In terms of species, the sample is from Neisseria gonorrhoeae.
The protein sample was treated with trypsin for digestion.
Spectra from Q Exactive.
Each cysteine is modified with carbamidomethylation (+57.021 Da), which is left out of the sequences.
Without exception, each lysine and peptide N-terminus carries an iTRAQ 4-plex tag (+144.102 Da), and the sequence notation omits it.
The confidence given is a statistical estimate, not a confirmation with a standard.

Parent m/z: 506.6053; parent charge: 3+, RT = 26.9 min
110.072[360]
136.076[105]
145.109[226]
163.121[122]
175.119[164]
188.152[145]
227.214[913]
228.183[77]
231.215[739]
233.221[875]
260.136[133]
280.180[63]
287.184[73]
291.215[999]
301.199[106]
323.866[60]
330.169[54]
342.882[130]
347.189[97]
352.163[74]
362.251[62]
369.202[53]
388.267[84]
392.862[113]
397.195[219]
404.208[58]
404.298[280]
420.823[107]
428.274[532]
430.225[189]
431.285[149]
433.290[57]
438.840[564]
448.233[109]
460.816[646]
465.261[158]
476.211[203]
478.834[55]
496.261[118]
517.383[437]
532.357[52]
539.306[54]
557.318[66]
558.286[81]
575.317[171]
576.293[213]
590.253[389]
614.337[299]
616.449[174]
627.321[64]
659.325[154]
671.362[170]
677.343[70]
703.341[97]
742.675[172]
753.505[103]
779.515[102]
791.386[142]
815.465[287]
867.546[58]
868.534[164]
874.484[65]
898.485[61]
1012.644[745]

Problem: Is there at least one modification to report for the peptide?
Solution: No modification to report.

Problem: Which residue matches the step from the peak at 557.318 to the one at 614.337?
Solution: Subtraction gives 57.019, which matches the residue mass of glycine (G) (57.021).

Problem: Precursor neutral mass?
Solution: Take the m/z, subtract 1.00728, multiply what remains by 3, and you get 1516.794 Da.

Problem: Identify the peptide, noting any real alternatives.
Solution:
1) AMTQTNLGEHK - 0.99

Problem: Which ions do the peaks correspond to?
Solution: [(110.07, "Imm-H"), (145.11, "whole tag"), (188.15, "a1+"), (291.22, "y1+"), (347.19, "b2+"), (428.27, "y2+"), (430.23, "b3-H2O+"), (448.23, "b3+"), (539.31, "y3-H2O+"), (557.32, "y3+"), (558.29, "b4-H2O+"), (576.29, "b4+"), (614.34, "y4+"), (659.33, "b5-H2O+"), (677.34, "b5+"), (791.39, "b6+")]